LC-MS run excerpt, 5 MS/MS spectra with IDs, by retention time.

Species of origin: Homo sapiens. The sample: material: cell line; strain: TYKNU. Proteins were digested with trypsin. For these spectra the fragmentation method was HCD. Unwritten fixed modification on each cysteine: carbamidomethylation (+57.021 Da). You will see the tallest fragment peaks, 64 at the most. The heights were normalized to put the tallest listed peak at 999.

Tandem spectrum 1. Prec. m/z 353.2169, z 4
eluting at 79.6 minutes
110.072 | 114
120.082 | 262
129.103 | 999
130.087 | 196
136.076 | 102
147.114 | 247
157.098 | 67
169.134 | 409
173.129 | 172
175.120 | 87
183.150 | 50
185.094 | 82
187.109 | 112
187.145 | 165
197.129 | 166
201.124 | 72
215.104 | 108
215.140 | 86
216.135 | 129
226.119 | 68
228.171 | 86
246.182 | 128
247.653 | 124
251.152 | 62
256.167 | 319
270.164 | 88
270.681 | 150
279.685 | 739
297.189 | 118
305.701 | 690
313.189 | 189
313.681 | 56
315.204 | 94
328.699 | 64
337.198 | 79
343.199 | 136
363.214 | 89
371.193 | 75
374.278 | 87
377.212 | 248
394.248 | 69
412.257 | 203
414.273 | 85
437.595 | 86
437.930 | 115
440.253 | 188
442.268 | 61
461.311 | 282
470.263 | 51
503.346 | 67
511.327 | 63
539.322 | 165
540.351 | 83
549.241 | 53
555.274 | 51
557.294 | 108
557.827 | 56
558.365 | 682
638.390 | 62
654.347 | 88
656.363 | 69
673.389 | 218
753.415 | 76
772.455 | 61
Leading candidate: VPVKDVVDPSKVK
Probability correct: 0.99
Chemical formula: C64H112N16O19; Precursor error: +6.7 ppm; Explained intensity: 60%; Protein: Filamin-B (FLNB, O75369); Order not shown by the fragments: K4-D5
Matched peaks: y1-H2O at 129.103, y1-NH3 at 130.087, y1 at 147.114, a2 at 169.134, b2 at 197.129, y2-H2O at 228.171, y2 at 246.182, b5^2 at 270.164, y5-H2O^2 at 270.681, y5^2 at 279.685, internal-PSK at 313.189, internal-SKV at 315.204, y6^2 at 337.198, internal-VKD at 343.199, y3 at 374.278, internal-PSKV at 412.257, y12^3 at 437.595, y12^3 13C at 437.930, internal-PVKD at 440.253, internal-VKDV at 442.268, y4 at 461.311, a5 at 511.327, b5 at 539.322, y5-H2O at 540.351, y10^2 at 557.827, y5 at 558.365, b6 at 638.390, y6-NH3 at 656.363, y6 at 673.389, y7 at 772.455

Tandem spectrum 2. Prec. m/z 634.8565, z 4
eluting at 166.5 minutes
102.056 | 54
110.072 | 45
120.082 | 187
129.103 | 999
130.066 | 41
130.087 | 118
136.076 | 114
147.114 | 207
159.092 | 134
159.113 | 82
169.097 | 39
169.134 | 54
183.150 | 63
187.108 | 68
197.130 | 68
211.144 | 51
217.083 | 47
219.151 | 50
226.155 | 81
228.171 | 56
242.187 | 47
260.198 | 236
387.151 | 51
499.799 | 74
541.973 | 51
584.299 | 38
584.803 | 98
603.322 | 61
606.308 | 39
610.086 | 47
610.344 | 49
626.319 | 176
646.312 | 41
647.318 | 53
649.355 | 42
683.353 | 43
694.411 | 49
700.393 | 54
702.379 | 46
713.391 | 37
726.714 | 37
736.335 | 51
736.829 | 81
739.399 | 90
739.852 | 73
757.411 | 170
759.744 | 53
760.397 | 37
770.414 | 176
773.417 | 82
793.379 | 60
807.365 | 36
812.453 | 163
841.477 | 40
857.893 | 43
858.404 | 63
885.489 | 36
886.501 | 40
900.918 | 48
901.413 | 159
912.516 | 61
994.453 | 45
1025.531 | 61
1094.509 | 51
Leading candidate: VKGDVDVSLPKVEGDLKGPEVDIK
Probability correct: 0.90
Chemical formula: C112H190N28O38; Precursor error: +6.8 ppm; Explained intensity: 53%; Protein: Neuroblast differentiation-associated protein AHNAK (AHNAK, Q09666); Order not shown by the fragments: G3-V7, S8-L9, P10-D15, L16-K17, P19-D22
Matched peaks: Imm-E at 102.056, y1-H2O at 129.103, y1-NH3 at 130.087, y1 at 147.114, b2-NH3 at 211.144, b2 at 228.171, y2-H2O at 242.187, y2 at 260.198, internal-GDVD at 387.151, y9^2 at 499.799, y15^3 at 541.973, y23^4 at 610.086, internal-PKVEGD at 626.319, y6-NH3 at 683.353, y6 at 700.393, b7 at 713.391, y7-H2O at 739.399, y7 at 757.411, b22^3 at 759.744, y22^3 at 770.414, y15^2 at 812.453, y17^2 at 912.516

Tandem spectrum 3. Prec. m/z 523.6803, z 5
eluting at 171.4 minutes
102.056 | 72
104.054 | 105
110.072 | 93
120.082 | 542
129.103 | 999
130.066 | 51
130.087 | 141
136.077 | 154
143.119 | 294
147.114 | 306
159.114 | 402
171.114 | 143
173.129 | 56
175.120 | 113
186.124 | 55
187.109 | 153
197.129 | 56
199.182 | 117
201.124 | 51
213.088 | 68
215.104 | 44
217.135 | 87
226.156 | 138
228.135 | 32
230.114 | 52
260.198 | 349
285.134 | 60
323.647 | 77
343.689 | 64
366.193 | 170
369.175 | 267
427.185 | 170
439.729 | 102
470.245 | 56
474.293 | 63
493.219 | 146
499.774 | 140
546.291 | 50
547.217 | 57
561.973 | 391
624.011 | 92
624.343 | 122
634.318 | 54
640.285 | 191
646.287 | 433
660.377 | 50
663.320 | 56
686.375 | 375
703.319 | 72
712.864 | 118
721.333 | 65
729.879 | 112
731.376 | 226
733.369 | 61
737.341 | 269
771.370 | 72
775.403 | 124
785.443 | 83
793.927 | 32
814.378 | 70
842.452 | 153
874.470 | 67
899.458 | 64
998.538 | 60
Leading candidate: VKGDMDVSVPKVEGEMKVPDVDIK
Probability correct: 0.90
Chemical formula: C113H192N28O38S2; Precursor error: +9.8 ppm; Explained intensity: 46%; Protein: Neuroblast differentiation-associated protein AHNAK (AHNAK, Q09666); Order not shown by the fragments: V1-D6, S8-V9, V12-K17, P19-D20, V21-D22
Matched peaks: Imm-E at 102.056, Imm-M at 104.054, y1-H2O at 129.103, y1-NH3 at 130.087, y1 at 147.114, y2 at 260.198, b6^2 at 323.647, y6^2 at 343.689, internal-PDVD at 427.185, y4 at 474.293, y15^3 at 561.973, y17^3 at 624.011, y17^3 13C at 624.343, b6 at 646.287, y6 at 686.375, b14-NH3^2 at 712.864, y13^2 at 729.879, y7 at 785.443, y14^2 at 793.927, b8-H2O at 814.378, y15^2 at 842.452

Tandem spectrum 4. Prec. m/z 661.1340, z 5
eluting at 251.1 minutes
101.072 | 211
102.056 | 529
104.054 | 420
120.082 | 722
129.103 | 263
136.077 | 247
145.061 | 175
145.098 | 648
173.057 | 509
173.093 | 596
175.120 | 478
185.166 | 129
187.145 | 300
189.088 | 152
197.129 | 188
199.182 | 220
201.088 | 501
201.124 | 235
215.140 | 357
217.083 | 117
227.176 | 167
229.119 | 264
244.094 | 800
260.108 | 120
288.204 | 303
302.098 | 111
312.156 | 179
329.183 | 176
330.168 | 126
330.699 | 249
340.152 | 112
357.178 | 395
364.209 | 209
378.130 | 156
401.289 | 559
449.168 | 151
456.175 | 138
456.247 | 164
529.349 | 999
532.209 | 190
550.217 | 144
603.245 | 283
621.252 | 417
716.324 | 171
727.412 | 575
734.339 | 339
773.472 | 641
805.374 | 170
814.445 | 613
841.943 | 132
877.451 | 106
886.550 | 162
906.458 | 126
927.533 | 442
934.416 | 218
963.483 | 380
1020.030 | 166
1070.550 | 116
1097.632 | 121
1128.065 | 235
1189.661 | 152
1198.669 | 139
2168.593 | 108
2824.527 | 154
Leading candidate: TAFDDAIAELDTLNEDSYKDSTLIMQLLR
Probability correct: 0.99
Chemical formula: C143H229N35O52S; Precursor error: +8.0 ppm; Explained intensity: 79%; Protein: 14-3-3 protein gamma (YWHAG, P61981); Order not shown by the fragments: T1-A2, F3-D5, D16-K19, D20-T22
Matched peaks: Imm-Q at 101.072, Imm-E at 102.056, Imm-M at 104.054, Imm-F at 120.082, Imm-Y at 136.077, a2 at 145.098, b2 at 173.093, y1 at 175.120, internal-TL-CO at 187.145, internal-ST at 189.088, internal-TL-H2O at 197.129, internal-LI-CO at 199.182, internal-AE at 201.088, internal-LD-CO at 201.124, internal-TL at 215.140, internal-DT at 217.083, internal-LI at 227.176, internal-LD at 229.119, internal-NE at 244.094, internal-MQ at 260.108, y2 at 288.204, internal-DDA at 302.098, internal-LDT-H2O at 312.156, internal-TLN at 329.183, internal-LDT at 330.168, y5^2 at 330.699, internal-LNE at 357.178, internal-FDD at 378.130, y3 at 401.289, internal-AFDD at 449.168, y4 at 529.349, b5-H2O at 532.209, b5 at 550.217, b6-H2O at 603.245, b6 at 621.252, b7-H2O at 716.324, b7 at 734.339, y6 at 773.472, b8 at 805.374, y14^2 at 841.943, y7 at 886.550, y15^2 at 906.458, b9 at 934.416, y16^2 at 963.483, y17^2 at 1020.030, y18^2 at 1070.550, y19^2 at 1128.065, y10 at 1189.661

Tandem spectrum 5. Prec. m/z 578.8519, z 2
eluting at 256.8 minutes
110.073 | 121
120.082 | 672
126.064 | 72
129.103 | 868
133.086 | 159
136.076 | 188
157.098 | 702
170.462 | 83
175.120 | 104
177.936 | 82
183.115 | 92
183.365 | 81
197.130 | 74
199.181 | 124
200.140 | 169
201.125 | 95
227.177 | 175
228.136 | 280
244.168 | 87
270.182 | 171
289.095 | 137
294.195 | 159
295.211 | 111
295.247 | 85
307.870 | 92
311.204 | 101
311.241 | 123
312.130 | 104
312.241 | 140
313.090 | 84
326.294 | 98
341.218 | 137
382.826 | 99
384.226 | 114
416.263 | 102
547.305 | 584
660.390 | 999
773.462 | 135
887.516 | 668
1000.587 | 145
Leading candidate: [Carbamyl]-LLNILMQLR
Probability correct: 0.99
Chemical formula: C51H93N15O13S; Precursor error: +8.2 ppm; Explained intensity: 60%; Order not shown by the fragments: Q7-L8
Matched peaks: a1 at 129.103, b1 at 157.098, y1 at 175.120, internal-IL-CO at 199.181, internal-LN-CO at 200.140, internal-IL at 227.177, internal-LN at 228.136, b2 at 270.182, internal-LNI at 341.218, b3 at 384.226, y3 at 416.263, y4 at 547.305, y5 at 660.390, y7 at 887.516